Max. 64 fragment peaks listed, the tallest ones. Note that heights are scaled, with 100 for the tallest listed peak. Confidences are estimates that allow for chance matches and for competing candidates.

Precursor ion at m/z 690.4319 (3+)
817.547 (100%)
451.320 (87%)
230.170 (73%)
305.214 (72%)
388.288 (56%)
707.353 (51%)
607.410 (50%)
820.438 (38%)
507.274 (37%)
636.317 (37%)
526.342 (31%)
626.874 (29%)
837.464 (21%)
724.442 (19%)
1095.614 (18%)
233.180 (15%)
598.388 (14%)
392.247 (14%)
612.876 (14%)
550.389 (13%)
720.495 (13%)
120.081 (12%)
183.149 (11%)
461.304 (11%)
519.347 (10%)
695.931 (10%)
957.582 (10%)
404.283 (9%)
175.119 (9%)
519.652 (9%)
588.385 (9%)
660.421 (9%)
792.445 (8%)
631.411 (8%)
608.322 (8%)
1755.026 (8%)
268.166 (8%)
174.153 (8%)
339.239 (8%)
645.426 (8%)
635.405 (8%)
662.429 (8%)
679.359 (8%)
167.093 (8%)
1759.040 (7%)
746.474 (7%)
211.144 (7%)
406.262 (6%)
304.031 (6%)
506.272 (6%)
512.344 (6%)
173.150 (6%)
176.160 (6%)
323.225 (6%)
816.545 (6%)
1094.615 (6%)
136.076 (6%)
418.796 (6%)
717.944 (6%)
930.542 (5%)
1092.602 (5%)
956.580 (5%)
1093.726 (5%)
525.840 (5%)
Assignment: (tmtpro)-SDEALK(tmtpro)PLGVK(tmtpro)
Confidence: 0.99
Modified residues: a TMTpro tag on the N-terminus, a TMTpro tag on K6 and a TMTpro tag on K11; Molecular formula: C75[13C]21H164N16[15N]6O26; Monoisotopic mass: 2068.2714 Da; Mass error: +1.2 ppm; Backbone bonds with an ion: 10 of 10; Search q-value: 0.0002
Matched peaks:
817.547 (100%) y5+
451.320 (87%) y1+
230.170 (73%) ?
305.214 (72%) intact tag
388.288 (56%) ?
707.353 (51%) b4+
607.410 (50%) y3+
820.438 (38%) b5+
507.274 (37%) b2+
636.317 (37%) b3+
526.342 (31%) ?
626.874 (29%) b6++
837.464 (21%) ?
724.442 (19%) ?
1095.614 (18%) ?
233.180 (15%) ?
598.388 (14%) ?
392.247 (14%) b1+
612.876 (14%) ?
550.389 (13%) y2+
720.495 (13%) y4+
120.081 (12%) ?
183.149 (11%) int PL-CO
461.304 (11%) ?
519.347 (10%) ?
695.931 (10%) ?
957.582 (10%) ?
404.283 (9%) ?
175.119 (9%) ?
519.652 (9%) ?
588.385 (9%) ?
660.421 (9%) ?
792.445 (8%) a5+
631.411 (8%) ?
608.322 (8%) a3+
1755.026 (8%) ?
268.166 (8%) int PLG
174.153 (8%) ?
339.239 (8%) ?
645.426 (8%) ?
635.405 (8%) ?
662.429 (8%) ?
679.359 (8%) a4+
167.093 (8%) ?
1759.040 (7%) ?
746.474 (7%) int EALK(tmtpro)
211.144 (7%) int PL
406.262 (6%) ?
304.031 (6%) ?
506.272 (6%) ?
512.344 (6%) ?
173.150 (6%) ?
176.160 (6%) ?
323.225 (6%) ?
816.545 (6%) ?
1094.615 (6%) ?
136.076 (6%) ?
418.796 (6%) ?
717.944 (6%) ?
930.542 (5%) ?
1092.602 (5%) ?
956.580 (5%) ?
1093.726 (5%) ?
525.840 (5%) ?

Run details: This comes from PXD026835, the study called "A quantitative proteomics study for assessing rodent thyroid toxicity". Organism of origin: Rattus norvegicus. The peptides result from digestion with trypsin. Run on Q Exactive HF, fragmented with HCD.